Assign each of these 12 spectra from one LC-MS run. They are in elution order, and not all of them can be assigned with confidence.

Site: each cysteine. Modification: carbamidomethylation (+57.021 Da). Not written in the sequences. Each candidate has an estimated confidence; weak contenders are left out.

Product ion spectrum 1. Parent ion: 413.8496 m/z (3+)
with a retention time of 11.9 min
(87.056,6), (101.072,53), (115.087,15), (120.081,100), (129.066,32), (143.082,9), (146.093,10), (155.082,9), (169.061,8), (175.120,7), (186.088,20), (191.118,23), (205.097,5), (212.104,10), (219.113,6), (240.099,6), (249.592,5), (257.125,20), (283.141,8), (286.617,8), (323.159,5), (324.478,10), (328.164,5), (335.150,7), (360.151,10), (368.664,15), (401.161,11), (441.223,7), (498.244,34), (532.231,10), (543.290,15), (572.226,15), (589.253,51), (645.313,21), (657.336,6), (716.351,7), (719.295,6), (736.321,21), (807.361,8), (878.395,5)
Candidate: none found

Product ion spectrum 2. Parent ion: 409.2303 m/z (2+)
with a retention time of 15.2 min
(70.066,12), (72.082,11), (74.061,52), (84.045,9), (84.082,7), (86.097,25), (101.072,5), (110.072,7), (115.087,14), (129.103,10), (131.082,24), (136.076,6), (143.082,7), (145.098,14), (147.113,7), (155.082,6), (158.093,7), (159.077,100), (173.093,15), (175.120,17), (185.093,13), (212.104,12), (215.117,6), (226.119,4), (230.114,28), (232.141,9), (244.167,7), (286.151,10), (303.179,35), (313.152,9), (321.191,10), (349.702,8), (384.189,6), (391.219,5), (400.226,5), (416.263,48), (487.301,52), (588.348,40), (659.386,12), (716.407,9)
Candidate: TAGVGISGR, 80%
Annotated peaks: [(175.120, "y1"), (232.141, "y2"), (588.348, "y6"), (716.407, "y8"), (173.093, "b2"), (230.114, "b3"), (158.093, "y1-17"), (215.117, "y2-17"), (349.702, "y8-18(2+)"), (155.082, "b2-18"), (212.104, "b3-18"), (74.061, "a1"), (145.098, "a2"), (400.226, "prec-18(2+)"), (72.082, "imm(V)"), (86.097, "imm(L/I)")]

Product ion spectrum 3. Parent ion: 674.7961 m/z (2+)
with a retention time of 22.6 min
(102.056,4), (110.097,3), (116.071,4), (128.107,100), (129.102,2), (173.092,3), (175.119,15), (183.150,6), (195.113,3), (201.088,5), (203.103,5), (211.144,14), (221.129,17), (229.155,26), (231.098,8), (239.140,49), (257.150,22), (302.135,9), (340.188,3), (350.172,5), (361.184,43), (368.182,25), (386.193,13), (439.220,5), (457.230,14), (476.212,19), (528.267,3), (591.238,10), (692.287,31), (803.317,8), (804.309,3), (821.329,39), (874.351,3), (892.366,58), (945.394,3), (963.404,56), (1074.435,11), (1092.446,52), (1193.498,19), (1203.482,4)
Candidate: GDGRDESRDEGR, 55%
Annotated peaks: [(175.119, "y1"), (361.184, "y3"), (476.212, "y4"), (963.404, "y8"), (945.394, "y8-18"), (102.056, "imm(E)")]

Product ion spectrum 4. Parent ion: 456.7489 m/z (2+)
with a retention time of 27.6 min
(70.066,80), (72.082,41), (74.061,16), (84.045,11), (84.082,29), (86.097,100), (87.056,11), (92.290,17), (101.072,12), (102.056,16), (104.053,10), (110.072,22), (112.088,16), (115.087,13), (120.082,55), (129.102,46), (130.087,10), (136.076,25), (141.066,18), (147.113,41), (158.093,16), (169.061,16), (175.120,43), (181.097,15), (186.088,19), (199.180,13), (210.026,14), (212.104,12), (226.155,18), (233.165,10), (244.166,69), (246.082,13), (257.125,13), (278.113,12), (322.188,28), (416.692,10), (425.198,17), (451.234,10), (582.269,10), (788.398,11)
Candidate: unassigned

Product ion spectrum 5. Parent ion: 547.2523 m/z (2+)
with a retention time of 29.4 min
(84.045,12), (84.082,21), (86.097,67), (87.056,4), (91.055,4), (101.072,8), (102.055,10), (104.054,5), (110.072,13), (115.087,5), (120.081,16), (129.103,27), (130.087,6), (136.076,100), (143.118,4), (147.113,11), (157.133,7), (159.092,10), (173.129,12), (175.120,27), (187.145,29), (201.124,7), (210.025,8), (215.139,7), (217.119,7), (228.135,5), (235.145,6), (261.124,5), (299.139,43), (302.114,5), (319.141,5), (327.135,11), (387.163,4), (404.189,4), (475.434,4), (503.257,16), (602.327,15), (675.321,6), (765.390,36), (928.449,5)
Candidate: unassigned

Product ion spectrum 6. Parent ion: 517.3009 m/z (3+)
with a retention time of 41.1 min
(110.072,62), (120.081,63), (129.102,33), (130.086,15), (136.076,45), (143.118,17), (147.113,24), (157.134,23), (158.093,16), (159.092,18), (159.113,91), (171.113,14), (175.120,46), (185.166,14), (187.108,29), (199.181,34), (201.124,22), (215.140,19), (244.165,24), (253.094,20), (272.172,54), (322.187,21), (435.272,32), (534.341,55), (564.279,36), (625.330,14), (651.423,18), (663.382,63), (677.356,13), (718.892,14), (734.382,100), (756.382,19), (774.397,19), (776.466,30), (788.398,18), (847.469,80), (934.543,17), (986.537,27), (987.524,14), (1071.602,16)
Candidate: unidentified

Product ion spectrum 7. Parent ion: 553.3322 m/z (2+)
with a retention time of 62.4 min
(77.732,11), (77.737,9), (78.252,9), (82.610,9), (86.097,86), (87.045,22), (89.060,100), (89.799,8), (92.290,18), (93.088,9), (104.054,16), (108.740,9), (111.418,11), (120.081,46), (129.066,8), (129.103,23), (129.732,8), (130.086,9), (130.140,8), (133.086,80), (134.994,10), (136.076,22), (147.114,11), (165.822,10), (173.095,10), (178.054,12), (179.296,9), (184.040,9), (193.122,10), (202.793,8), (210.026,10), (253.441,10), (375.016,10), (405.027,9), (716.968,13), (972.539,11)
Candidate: unidentified

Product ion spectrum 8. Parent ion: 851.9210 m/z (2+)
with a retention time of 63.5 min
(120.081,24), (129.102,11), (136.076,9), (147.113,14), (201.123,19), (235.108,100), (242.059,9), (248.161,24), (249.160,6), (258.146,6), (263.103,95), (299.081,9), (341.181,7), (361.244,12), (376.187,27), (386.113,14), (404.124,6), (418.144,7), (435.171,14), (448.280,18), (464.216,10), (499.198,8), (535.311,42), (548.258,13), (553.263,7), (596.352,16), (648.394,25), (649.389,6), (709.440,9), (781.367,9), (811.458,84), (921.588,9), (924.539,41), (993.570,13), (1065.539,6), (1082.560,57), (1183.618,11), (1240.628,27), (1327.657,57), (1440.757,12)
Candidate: not identified

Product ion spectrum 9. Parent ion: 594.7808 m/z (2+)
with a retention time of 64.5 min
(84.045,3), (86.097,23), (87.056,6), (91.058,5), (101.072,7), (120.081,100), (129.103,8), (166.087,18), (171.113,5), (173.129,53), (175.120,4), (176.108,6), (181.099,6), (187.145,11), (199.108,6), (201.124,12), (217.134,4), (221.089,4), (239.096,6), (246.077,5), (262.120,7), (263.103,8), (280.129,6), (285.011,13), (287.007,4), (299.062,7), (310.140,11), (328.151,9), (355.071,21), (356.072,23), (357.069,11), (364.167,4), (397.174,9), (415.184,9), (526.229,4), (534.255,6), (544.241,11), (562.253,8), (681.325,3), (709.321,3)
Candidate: no confident match

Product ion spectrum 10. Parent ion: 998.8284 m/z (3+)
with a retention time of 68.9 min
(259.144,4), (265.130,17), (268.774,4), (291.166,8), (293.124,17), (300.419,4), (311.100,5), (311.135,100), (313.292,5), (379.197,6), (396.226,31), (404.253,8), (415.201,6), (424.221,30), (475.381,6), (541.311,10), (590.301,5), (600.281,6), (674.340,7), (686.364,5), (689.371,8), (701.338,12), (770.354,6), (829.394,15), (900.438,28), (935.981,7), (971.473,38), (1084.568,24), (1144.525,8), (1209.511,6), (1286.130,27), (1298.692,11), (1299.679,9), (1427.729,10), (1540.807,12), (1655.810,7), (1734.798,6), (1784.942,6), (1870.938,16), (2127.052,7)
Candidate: none found

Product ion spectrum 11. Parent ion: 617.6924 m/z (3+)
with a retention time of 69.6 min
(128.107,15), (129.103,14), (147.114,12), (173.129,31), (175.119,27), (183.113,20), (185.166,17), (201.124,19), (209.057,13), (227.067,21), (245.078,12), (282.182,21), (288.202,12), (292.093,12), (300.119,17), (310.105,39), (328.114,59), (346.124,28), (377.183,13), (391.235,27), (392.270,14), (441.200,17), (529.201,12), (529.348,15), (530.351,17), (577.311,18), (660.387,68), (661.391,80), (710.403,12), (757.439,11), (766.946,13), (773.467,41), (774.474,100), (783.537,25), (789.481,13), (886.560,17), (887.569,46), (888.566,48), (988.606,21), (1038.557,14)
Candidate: not identified

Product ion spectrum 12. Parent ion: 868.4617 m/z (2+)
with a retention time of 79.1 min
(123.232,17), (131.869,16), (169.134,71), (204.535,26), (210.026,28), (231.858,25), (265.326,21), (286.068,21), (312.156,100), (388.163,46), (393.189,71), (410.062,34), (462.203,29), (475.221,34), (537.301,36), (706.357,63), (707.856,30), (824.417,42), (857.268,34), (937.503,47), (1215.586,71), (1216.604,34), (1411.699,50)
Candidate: not identified

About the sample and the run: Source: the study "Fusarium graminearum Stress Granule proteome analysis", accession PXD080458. The sample comes from Fusarium graminearum. Sample conditions: extract: stress granule-enriched fraction. Digestion was done with trypsin. Run on Q Exactive.